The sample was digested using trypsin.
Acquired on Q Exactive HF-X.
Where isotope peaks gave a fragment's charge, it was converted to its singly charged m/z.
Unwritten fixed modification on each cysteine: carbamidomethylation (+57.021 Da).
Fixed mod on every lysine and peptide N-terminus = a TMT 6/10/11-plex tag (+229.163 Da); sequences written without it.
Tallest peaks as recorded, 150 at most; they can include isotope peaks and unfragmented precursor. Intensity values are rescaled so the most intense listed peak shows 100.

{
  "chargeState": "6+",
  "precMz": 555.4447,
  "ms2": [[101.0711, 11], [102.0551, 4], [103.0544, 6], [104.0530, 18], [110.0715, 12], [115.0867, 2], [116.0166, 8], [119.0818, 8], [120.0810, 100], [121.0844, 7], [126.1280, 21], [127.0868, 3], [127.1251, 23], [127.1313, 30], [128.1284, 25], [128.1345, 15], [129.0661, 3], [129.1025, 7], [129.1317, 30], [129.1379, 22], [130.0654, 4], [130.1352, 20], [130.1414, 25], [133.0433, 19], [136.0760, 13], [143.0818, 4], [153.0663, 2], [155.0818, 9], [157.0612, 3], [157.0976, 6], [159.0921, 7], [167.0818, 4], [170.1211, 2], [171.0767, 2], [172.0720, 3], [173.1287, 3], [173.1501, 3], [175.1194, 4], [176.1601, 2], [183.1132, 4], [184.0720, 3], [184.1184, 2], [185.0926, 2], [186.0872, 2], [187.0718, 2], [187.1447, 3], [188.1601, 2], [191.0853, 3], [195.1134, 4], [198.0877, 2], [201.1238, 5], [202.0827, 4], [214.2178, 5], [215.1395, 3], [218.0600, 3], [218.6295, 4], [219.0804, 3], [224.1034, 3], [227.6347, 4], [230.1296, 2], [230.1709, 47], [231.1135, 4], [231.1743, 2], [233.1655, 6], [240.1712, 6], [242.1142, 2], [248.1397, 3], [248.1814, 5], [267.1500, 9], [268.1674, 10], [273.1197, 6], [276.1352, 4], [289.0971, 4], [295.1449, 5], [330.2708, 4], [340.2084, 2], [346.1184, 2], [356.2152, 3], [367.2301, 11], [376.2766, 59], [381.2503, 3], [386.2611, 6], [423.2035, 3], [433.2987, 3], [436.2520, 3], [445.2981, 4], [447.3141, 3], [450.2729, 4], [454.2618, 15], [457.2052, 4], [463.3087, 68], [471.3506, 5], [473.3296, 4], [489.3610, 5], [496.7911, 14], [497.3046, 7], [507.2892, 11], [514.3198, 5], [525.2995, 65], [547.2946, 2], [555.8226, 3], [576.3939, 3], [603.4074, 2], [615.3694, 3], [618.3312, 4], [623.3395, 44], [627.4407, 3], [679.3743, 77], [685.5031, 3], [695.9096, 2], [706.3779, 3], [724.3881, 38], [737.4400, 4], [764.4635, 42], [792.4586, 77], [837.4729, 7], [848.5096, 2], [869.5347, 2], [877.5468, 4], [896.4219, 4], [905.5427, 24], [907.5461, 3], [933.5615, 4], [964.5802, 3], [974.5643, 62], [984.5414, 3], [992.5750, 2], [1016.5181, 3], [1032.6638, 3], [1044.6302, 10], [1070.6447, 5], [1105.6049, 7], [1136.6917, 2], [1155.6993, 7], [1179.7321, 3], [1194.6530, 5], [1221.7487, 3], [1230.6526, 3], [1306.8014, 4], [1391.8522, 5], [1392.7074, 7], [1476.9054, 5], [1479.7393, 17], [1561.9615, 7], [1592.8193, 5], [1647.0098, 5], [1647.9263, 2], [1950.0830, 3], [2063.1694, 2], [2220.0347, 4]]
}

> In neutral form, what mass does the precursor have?
That works out to 3326.625 Da: (m/z − 1.00728) × 6.

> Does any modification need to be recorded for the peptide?
No.

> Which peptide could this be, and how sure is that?
HSAPGLLSMANSGPSTNGCQFFITCSK
P(correct): 0.99

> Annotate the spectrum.
120.08 immonium F | 792.46 b6 | 679.37 b5 | 463.31 y2 | 525.30 b3 | 974.56 b8-H2O | 376.28 y1 | 230.17 cleaved tag | 623.34 y3 | 764.46 a6 | 724.39 y4 | 127.13 tag reporter | 129.13 tag reporter | 128.13 tag reporter | 130.14 tag reporter | 905.54 b7 | 127.13 tag reporter | 129.14 tag reporter | 126.13 tag reporter | 130.14 tag reporter | 133.04 immonium C(cam) | 104.05 immonium M | 128.13 tag reporter | 454.26 b2 | 496.79 b8++ | 110.07 immonium H | 367.23 b1 | 507.29 b3-H2O | 101.07 immonium Q | 268.17 int(PGL) | 155.08 int(PG) | 267.15 int(FF-CO) | 121.08 immonium F iso1 | 837.47 y5 | 1105.60 b9-H2O | 497.30 a3 | 273.12 int(ANS) | 157.10 int(PS-CO) | 295.14 int(FF) | 201.12 int(LS) | 1194.65 b10 | 289.10 int(CQ) | 227.63 b2++ | 457.21 int(PSTNG) | 202.08 int(NS) | 877.55 a7 | 183.11 int(LS-H2O) | 167.08 int(PS-H2O) | 276.14 int(QF) | 218.63 b2-H2O++ | 445.30 y2-H2O | 172.07 int(NG) | 219.08 int(SM) | 248.14 int(QF-CO) | 215.14 int(IT) | 218.06 int(GC) | 191.09 int(SM-CO) | 127.09 int(PG-CO) | 423.20 int(QFF) | 173.13 int(LS-CO) | 381.25 int(PGLL) | 224.10 int(SGP-H2O) | 184.07 int(NS-H2O) | 964.58 a8 | 436.25 b2-H2O | 187.14 int(IT-CO) | 984.54 y6 | 706.38 y4-H2O | 186.09 int(AN) | 242.11 int(SGP) | 185.09 int(PS) | 346.12 int(GCQ) | 231.17 cleaved tag iso1 | 992.58 b8

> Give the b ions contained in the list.
b1, b2, b3, b5, b6, b7, b8 and b10.

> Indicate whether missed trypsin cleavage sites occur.
No site was missed.

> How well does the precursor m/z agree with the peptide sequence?
Error -0.2 ppm vs. calculated m/z 555.4448.

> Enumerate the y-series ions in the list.
y1, y2, y3, y4, y5 and y6.